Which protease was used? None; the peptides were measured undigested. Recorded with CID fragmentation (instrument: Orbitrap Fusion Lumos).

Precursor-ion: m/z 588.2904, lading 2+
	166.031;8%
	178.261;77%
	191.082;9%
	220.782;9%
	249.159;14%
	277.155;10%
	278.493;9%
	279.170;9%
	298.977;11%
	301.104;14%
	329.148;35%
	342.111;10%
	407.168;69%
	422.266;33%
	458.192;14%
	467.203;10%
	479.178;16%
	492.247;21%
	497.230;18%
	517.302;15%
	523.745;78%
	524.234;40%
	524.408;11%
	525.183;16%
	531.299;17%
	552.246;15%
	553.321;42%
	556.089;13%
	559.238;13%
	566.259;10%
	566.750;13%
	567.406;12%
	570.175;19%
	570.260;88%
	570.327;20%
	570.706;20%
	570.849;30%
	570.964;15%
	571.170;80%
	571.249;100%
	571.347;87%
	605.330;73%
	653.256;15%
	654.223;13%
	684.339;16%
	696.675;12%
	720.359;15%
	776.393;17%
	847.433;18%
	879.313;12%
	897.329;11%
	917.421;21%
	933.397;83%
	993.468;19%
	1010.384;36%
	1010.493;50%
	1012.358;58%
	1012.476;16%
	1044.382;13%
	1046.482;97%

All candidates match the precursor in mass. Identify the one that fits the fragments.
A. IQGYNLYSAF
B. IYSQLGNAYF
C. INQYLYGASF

B

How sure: 0.99
Ion assignments:
249.159: a2
277.155: b2
329.148: y2
492.247: b4
571.249: y5
605.330: b5
684.339: y6
776.393: b7
847.433: b8
993.468: b9-NH3
1010.493: b9